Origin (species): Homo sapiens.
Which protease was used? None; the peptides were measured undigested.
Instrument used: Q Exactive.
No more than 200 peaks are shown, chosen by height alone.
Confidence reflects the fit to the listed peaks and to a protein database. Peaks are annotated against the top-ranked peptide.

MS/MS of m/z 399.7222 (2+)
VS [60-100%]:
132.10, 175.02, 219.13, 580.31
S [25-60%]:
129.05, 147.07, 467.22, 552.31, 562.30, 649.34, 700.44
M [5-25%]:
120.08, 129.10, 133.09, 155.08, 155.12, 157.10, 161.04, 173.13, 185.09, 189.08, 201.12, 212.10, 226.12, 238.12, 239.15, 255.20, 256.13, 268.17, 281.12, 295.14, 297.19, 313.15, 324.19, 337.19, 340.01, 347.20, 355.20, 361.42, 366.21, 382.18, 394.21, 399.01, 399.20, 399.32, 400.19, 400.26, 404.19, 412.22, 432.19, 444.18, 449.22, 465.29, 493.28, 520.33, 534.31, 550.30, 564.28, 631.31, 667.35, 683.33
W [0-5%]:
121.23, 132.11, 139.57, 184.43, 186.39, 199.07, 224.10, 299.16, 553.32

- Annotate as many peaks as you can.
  {"132.10": "y1", "155.08": "int GP", "157.10": "a2", "185.09": "b2", "201.12": "y2-H2O", "212.10": "int GPG", "219.13": "y2", "226.12": "int PAG", "238.12": "b3-H2O", "256.13": "b3", "268.17": "int PGL", "295.14": "b4-H2O", "313.15": "b4", "355.20": "int PGLS", "449.22": "b6-H2O", "467.22": "b6", "493.28": "int PAGPGL", "552.31": "a7", "562.30": "b7-H2O", "580.31": "b7", "667.35": "b8"}

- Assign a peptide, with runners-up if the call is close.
  SPAGPGLSL
Match confidence: 99%

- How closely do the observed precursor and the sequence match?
  We calculate m/z 399.7214, so the error is +1.9 ppm.

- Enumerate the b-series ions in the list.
  b2, b3, b4, b6, b7 and b8.

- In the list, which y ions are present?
  y1 and y2.

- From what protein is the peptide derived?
  Nuclear factor NF-kappa-B p100 subunit (NFKB2, Q00653), residues 762 to 770.